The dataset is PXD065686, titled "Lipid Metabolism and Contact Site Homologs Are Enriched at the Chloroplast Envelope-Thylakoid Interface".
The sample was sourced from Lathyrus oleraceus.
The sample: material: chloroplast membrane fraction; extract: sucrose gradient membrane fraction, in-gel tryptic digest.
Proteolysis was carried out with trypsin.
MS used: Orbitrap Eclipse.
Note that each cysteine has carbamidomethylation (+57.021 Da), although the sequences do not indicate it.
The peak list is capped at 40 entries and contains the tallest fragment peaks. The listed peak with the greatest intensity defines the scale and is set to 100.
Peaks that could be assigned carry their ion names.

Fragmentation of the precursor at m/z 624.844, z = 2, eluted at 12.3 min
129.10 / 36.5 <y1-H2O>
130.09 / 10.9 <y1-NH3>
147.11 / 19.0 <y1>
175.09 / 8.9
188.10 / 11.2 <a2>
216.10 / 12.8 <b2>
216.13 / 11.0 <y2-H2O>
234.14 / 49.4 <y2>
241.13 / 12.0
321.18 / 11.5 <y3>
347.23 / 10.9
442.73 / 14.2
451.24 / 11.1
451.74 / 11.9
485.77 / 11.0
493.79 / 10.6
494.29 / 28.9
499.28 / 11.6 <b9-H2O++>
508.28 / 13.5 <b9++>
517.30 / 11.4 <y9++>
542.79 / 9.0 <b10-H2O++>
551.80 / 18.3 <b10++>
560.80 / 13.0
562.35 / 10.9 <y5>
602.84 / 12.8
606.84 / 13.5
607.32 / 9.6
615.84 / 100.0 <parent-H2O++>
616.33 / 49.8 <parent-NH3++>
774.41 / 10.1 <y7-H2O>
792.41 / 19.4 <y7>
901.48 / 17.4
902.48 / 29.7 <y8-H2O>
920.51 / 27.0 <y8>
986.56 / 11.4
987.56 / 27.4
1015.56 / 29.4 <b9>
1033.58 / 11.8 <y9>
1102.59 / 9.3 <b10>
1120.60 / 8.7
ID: NTIKDDKISSK
How sure: 99%
Calculated mass: 1247.6721 Da; Matched intensity: 69%; Cleavages seen: 7 of 10; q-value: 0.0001; From protein: 70-kilodalton heat shock protein (KIW84_035566, A0A9D5B0W0); Organism: Pisum sativum; Measured neutral mass: 1247.673 Da